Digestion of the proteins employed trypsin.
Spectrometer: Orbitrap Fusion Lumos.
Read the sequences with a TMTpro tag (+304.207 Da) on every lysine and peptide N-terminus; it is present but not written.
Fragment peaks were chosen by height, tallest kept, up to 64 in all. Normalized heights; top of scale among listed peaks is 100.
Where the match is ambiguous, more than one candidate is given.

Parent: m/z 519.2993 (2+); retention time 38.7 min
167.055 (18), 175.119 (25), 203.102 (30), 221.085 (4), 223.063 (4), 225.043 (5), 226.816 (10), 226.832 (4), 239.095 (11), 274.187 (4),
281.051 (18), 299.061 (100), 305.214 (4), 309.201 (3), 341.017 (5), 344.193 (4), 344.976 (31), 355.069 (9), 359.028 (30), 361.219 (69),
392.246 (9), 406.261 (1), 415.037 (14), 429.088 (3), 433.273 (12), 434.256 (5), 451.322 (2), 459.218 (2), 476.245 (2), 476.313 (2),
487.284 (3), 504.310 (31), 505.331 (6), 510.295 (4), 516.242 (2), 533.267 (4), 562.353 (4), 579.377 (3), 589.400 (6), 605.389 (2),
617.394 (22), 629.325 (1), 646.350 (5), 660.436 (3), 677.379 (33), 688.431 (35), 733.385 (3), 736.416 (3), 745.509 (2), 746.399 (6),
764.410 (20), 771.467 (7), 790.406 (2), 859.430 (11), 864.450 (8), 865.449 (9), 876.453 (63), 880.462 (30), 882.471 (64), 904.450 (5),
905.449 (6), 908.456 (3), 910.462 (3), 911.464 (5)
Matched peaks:
| m/z | ion |
|---|---|
| 175.119 | y1 +R |
| 274.187 | y2 +V |
| 361.219 | y3 +S |
| 476.245 | y4 +D |
| 533.267 | y5 +G |
| 646.350 | y6 +L |
| 392.246 | b1 +S |
| 505.331 | b2 +L |
| 562.353 | b3 +G |
| 677.379 | b4 +D |
| 764.410 | b5 +S |
| 344.193 | y3-NH3 |
| 459.218 | y4-NH3 |
| 516.242 | y5-NH3 |
| 629.325 | y6-NH3 |
| 746.399 | b5-H2O |
| 736.416 | a5 |
| 510.295 | prec-H2O 2+ |
| 305.214 | cleaved tag |
Possible identities:
1. SLGDSVR, very strong
PTMs: only the fixed ones
Intensity explained: 24%
Bonds covered: 6 of 6
Neutral mass: 1036.584 Da